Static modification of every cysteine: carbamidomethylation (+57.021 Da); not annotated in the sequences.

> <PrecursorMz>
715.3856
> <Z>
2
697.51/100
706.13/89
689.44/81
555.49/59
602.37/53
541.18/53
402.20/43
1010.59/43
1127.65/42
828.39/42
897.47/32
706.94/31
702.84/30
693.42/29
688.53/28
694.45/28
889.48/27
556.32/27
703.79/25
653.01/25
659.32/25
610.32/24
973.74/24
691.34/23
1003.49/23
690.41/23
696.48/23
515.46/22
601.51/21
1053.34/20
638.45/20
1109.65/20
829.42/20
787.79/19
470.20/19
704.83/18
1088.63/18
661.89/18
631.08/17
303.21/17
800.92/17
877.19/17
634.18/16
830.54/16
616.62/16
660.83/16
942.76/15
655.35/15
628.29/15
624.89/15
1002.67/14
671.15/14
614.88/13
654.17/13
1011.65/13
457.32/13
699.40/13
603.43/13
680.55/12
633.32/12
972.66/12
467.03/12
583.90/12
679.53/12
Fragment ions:
m/z 706.13: precursor-H2O^2
m/z 689.44: y6
m/z 602.37: y5
m/z 541.18: b5
m/z 402.20: y3
m/z 1010.59: b10-H2O
m/z 1127.65: b11
m/z 828.39: b8
m/z 897.47: b9-H2O
m/z 889.48: y8
m/z 610.32: b6-H2O
m/z 690.41: y6+i
m/z 515.46: y4
m/z 601.51: y11^2
m/z 1109.65: b11-H2O
m/z 829.42: b8+i
m/z 470.20: b4
m/z 1088.63: y10
m/z 303.21: y2
m/z 628.29: b6
m/z 1011.65: b10-H2O+i
m/z 603.43: y5+i
Putative IDs:
1) (ac)-ADLQASLSSLVQR 0.99
Error: -0.4 ppm | Protein match: Adenylyl cyclase-associated protein (KP509_29G076200, A0A8T2R8B0) | Location: 2-14 | Species: Ceratopteris richardii | Residues the ladder does not order: A1-D2, Q12-R13

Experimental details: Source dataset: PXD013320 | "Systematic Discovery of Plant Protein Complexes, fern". The sample comes from Ceratopteris richardii. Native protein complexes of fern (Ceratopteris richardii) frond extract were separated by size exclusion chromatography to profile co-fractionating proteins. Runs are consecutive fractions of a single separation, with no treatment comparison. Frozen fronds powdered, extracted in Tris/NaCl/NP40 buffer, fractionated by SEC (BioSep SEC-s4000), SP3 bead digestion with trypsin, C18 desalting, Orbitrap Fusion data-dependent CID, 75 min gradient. Digested with trypsin. Acquired on Orbitrap Fusion. Low-resolution MS/MS; allow 0.5 m/z on fragment masses.